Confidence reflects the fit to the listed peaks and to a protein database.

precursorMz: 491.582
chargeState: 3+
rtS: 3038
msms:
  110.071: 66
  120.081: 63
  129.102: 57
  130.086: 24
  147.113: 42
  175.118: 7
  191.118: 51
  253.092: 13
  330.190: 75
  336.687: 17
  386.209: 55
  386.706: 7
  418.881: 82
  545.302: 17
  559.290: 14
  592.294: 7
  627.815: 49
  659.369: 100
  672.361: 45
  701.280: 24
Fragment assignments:
147.113,y1+ +K
659.369,y6+
330.190,y6++
559.290,y10++
627.815,y11++ +H
418.881,y11+++
701.280,b6+
129.102,y1-H2O+
130.086,y1-NH3+
545.302,y5-NH3+
191.118,a2+
253.092,int HD
110.071,Imm-H
120.081,Imm-F
Putative IDs:
#1 AFHDETLPKESAK (confidence 0.90)
Modifications: none | Theoretical neutral mass: 1471.7307 Da | Cleavages seen: 5 of 12 | From protein: Phosphomethylpyrimidine synthase (thiC, Q88DA5) | Protein positions: 557-569 | Protein's organism: Pseudomonas putida

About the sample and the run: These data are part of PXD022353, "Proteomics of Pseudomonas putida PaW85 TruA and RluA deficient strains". Sample source (organism): Pseudomonas putida KT2440. The sample: strain: PaW85 (KT2440 isogenic); material: whole cells; genotype: rluA deletion; medium: M9 glucose + casamino acids; time: mid-log phase. Protease used: trypsin. Instrument = LTQ Orbitrap XL.